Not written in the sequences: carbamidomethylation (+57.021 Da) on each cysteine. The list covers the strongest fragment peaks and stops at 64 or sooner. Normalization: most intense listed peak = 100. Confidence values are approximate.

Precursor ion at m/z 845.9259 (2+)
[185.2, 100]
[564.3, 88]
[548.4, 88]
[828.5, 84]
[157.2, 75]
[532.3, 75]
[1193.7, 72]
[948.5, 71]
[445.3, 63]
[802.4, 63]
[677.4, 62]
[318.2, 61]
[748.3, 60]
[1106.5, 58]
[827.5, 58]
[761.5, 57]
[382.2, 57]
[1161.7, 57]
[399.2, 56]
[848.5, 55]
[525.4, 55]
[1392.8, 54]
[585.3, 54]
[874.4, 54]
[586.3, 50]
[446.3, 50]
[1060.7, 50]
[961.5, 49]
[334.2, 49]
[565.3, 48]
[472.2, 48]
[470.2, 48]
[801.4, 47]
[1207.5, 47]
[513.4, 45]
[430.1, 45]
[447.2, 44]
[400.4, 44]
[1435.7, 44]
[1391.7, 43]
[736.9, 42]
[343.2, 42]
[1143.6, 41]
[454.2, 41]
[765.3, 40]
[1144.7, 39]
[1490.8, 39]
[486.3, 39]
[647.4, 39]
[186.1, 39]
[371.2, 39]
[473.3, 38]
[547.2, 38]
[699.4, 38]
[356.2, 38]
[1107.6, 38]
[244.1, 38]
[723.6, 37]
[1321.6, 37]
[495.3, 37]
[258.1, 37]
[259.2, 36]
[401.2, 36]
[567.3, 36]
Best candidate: AIAGGGASSATVAIMDNGK - very high
Mass error: +1.0 ppm
Bond coverage: 10 of 18
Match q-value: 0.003
Order not fixed by the main ion series: A1-I2, G6-A7, S9-A10, T11-V12, M15-D16, N17-K19
Fragment assignments: 185.2 b2 | 564.3 y5 | 157.2 a2 | 1193.7 y12 | 948.5 y9 | 677.4 y6 | 318.2 y3 | 748.3 y7 | 1106.5 y11 | 585.3 b8 | 1435.7 y16 | 1107.6 y11 isotope | 1321.6 y14

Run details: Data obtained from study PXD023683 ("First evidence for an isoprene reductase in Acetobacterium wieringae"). Pooled cell aggregates bead-beaten, 30 kDa filter washed, FASP with DTT/iodoacetamide and trypsin; nanoLC C18 30 min gradient, Orbitrap Fusion Lumos positive ESI data-dependent acquisition, label-free. The sample: organism: enrichment culture (Acetobacterium wieringae and Comamonas sp.); material: cells; medium: H2/bicarbonate minimal medium; treatment: isoprene; time: 10 days. Protease: trypsin. Mass spectrometer: Orbitrap Fusion Lumos. Fragmentation method: HCD. Fragment tolerance: 0.5 m/z.